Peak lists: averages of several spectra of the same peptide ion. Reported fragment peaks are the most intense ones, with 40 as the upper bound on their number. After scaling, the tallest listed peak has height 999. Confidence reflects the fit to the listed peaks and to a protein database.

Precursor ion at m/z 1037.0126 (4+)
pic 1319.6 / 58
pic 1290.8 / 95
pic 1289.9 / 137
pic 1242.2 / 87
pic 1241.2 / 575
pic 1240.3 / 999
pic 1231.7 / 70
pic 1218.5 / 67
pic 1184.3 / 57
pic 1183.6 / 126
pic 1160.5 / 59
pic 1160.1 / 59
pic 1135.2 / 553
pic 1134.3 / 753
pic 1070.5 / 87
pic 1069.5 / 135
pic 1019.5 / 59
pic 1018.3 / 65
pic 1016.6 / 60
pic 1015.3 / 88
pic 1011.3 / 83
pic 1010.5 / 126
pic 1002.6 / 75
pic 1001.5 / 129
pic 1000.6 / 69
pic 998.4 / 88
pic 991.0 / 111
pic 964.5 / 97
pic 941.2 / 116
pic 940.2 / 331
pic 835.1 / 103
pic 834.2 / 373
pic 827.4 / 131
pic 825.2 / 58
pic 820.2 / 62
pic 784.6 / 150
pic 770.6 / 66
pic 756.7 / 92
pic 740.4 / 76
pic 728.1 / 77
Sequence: ADIANLAEEFKDHLVPDPGC[+57.0215]QYDQVIEINLNELKPH - fairly high
Chemical formula: C183H282N48O60S
Share of listed intensity explained: 48%
Backbone bonds with an ion: 6 of 35
Protein: Aconitate hydratase, mitochondrial (Aco2, Q9ER34)
Protein's organism: Rattus norvegicus
Stretches of unproven order: A1-H13, P16-D17, P18-V25, I26-I28, N29-H36
Peak assignments: b13++ 728.1, y19+++ 756.7, b14++ 784.6, y21+++ 827.4, b15++ 834.2, b17++ 940.2, y8 964.5, y19++ 1134.3, y21++ 1240.3, y22++ 1289.9, y11 1319.6

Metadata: Sampled organism(s): Rattus norvegicus. The data were collected using CID fragmentation. Fragment tolerance: 0.5 m/z.